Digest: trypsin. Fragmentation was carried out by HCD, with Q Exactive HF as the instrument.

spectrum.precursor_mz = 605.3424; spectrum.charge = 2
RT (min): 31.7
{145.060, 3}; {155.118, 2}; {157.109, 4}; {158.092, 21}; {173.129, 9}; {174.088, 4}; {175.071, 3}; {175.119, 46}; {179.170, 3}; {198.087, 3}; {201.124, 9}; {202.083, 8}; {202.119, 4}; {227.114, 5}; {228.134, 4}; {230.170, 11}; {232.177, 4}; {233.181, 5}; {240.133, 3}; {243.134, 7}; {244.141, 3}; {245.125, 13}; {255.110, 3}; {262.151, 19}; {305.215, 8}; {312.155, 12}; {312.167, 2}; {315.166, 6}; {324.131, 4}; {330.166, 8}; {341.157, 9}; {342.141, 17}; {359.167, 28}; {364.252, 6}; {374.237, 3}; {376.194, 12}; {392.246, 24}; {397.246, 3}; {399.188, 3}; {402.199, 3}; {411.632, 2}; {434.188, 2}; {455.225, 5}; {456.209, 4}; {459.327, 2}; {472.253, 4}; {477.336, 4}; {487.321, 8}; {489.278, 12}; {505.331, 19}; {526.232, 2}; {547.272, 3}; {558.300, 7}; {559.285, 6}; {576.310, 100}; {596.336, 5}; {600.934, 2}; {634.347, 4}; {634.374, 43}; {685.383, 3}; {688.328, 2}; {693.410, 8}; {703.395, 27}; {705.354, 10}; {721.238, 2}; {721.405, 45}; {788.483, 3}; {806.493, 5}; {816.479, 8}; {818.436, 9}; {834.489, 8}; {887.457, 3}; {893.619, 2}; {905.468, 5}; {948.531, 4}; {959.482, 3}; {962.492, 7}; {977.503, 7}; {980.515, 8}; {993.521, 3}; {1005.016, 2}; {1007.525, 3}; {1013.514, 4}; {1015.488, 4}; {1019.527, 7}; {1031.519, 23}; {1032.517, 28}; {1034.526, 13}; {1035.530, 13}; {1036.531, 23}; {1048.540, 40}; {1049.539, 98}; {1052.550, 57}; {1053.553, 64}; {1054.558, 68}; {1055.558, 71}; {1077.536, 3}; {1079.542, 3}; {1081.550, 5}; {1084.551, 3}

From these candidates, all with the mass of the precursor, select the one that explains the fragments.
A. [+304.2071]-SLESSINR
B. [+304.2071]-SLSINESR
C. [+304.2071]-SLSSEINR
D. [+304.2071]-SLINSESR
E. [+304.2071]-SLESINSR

Answer: E ([+304.2071]-SLESINSR).

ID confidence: almost certain
Fragment annotation: 576.310: y5, 175.119: y1, 721.405: b4, 634.374: b3, 359.167: y3-NH3, 703.395: b4-H2O, 392.246: b1, 158.092: y1-NH3, 505.331: b2, 262.151: y2, 245.125: y2-NH3, 489.278: y4, 312.155: internal LES-H2O, 376.194: y3, 705.354: y6, 818.436: y7, 816.479: b5-H2O, 305.215: tag ion, 834.489: b5, 330.166: internal LES, 487.321: b2-H2O, 693.410: a4, 558.300: y5-H2O, 364.252: a1, 315.166: internal SIN, 559.285: y5-NH3, 596.336: precursor-H2O(2+), 806.493: a5, 472.253: y4-NH3, 477.336: a2, 948.531: b6, 157.109: y1-H2O, 402.199: internal SINS, 244.141: y2-H2O, 688.328: y6-NH3